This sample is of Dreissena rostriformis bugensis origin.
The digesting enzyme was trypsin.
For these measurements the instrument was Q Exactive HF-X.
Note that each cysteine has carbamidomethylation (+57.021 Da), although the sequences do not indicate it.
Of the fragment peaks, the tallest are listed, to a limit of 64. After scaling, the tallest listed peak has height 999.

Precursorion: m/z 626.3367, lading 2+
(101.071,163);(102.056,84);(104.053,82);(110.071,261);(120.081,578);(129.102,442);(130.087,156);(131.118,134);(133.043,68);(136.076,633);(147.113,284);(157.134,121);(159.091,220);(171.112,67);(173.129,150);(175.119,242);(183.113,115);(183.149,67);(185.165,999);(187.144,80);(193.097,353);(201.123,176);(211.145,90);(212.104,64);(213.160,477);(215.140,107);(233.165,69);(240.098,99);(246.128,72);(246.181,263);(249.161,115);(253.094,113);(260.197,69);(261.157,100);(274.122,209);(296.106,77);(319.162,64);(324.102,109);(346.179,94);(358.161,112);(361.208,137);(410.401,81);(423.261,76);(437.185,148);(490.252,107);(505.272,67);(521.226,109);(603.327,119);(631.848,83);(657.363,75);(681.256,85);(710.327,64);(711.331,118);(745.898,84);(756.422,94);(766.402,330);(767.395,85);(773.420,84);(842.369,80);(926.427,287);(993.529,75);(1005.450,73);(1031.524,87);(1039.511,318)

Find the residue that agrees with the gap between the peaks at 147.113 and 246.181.
That is a gap of 99.068, so it matches valine (V) (residue mass 99.068).

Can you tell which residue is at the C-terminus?
K, lysine.

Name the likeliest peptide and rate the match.
LVLCYLEDVK (99%)

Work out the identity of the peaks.
185.17 -> a2, 136.08 -> imm. Y, 213.16 -> b2, 129.10 -> y1-H2O, 766.40 -> y6, 1039.51 -> y8, 926.43 -> y7, 147.11 -> y1, 246.18 -> y2, 130.09 -> y1-NH3, 437.19 -> internal LCY, 361.21 -> y3, 358.16 -> internal LED, 521.23 -> internal YLED, 490.25 -> y4, 102.06 -> imm. E, 133.04 -> imm. C(cam)

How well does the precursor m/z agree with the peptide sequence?
Calculated m/z 626.3363 implies an error of +0.6 ppm.

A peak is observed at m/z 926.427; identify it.
The ion observed at m/z 926.427 is y7. It represents the last 7 residues (CYLEDVK), charge 1+.

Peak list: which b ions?
b2.

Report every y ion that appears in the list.
y1, y2, y3, y4, y6, y7 and y8.